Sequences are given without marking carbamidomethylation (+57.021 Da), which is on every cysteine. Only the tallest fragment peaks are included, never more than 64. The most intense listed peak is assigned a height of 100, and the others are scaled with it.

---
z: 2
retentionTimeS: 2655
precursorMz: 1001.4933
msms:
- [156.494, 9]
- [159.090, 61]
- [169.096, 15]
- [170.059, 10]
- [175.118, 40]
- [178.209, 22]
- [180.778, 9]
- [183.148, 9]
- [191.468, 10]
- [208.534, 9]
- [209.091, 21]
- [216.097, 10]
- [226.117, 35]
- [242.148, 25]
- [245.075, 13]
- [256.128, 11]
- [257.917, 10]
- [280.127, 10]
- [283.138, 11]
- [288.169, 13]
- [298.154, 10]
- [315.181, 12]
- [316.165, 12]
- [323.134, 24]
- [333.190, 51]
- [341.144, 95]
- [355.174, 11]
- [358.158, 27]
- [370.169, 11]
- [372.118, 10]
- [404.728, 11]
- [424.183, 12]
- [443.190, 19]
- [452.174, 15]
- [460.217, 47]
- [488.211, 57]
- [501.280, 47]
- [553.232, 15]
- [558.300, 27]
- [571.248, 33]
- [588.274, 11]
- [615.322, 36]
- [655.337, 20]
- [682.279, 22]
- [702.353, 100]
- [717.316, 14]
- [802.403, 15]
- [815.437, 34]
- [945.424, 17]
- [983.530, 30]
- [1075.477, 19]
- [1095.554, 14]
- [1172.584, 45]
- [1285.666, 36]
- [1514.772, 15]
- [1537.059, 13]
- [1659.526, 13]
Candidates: unknown
Observed mass: 2000.972 Da

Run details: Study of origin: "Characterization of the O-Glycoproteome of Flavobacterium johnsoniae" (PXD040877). The sample was taken from Flavobacterium johnsoniae UW101. Sample conditions: strain: UW101; material: soluble fraction; extract: SDS-PAGE gel bands, trypsin digest. Enzyme used for proteolysis: trypsin. Acquisition instrument: Orbitrap Fusion Lumos.